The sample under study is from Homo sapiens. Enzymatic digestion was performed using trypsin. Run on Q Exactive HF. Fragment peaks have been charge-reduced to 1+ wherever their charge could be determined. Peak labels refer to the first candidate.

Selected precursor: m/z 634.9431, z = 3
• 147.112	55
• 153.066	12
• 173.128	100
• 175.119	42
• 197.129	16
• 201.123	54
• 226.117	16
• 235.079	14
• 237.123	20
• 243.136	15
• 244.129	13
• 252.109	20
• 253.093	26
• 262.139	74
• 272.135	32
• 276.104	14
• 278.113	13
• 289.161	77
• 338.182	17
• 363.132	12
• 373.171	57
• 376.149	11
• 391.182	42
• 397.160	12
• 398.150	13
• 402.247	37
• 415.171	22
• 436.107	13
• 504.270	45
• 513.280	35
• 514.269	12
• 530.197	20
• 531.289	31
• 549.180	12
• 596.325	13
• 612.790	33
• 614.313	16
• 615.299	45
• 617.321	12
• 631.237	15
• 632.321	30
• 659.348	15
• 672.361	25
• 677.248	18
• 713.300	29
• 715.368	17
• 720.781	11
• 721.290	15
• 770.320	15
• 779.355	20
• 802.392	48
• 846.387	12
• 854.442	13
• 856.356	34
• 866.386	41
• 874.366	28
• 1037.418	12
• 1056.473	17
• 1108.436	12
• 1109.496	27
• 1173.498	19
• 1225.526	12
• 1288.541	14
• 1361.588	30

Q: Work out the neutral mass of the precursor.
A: 1901.807 Da [(m/z − 1.00728) × 3].

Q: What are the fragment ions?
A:
- 147.11: y_1
- 262.14: y_2
- 391.18: y_3
- 504.27: y_4
- 632.32: y_5
- 779.36: y_6
- 866.39: y_7
- 1173.50: y_10
- 1288.54: y_11
- 713.30: y_12^2+
- 770.32: y_13^2+
- 201.12: b_2
- 615.30: b_5
- 874.37: b_8
- 1037.42: b_9
- 244.13: y_2-H2O
- 373.17: y_3-H2O
- 614.31: y_5-H2O
- 802.39: y_7-CH4SO
- 1361.59: y_12-CH4SO
- 856.36: b_8-H2O
- 173.13: a_2
- 243.14: IE internal
- 252.11: NH internal
- 253.09: HD internal
- 278.11: YN internal
- 363.13: SM(+15.99)Q internal
- 415.17: YNH internal
- 530.20: YNHD internal

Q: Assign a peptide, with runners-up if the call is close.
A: VTYNHDGSYSM(+15.99)QIEDK 99%

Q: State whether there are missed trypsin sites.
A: No, none.

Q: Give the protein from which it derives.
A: Methylcrotonoyl-CoA carboxylase subunit alpha, mitochondrial (MCCC1, Q96RQ3), residues 566 to 581.

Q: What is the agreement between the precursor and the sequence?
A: The calculated value is m/z 634.9440, and the resulting error is -1.4 ppm.